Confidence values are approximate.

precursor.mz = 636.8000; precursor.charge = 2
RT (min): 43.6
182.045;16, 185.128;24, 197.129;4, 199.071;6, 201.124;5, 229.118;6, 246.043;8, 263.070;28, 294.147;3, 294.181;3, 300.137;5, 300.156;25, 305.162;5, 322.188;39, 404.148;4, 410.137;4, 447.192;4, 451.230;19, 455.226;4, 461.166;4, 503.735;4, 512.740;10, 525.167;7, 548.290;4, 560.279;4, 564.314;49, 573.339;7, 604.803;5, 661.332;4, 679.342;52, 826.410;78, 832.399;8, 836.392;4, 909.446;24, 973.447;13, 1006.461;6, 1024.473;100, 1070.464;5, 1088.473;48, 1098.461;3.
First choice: AIDM[+15.9949]FDIEFR (firm)
Mods: oxidation on M4
Elemental formula: C57H85N13O18S
Calculated monoisotopic mass: 1271.5856 Da
Precursor error: -0.1 ppm
Matched intensity: 83%
Protein's organism: Chlorobaculum tepidum
Assigned peaks:
- b2, 185.128
- int. ID-CO, 201.124
- int. ID, 229.118
- int. DM[+15.9949], 263.070
- b3, 300.156
- y2-NH3, 305.162
- y2, 322.188
- int. DM[+15.9949]F, 410.137
- b4, 447.192
- y3, 451.230
- int. DM[+15.9949]FD, 525.167
- y4, 564.314
- precursor-CH4SO(2+), 604.803
- y5-H2O, 661.332
- y5, 679.342
- y6, 826.410
- y7-CH4SO, 909.446
- y7, 973.447
- y8-CH4SO, 1024.473
- y8-H2O, 1070.464
- y8, 1088.473

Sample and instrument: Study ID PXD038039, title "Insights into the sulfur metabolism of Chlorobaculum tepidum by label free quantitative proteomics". Origin (species): Chlorobaculum tepidum TLS. Conditions of this sample: material: extracellular sulfur globules; time: 40 hours post incubation. The sample was digested using trypsin. Fragmentation = HCD.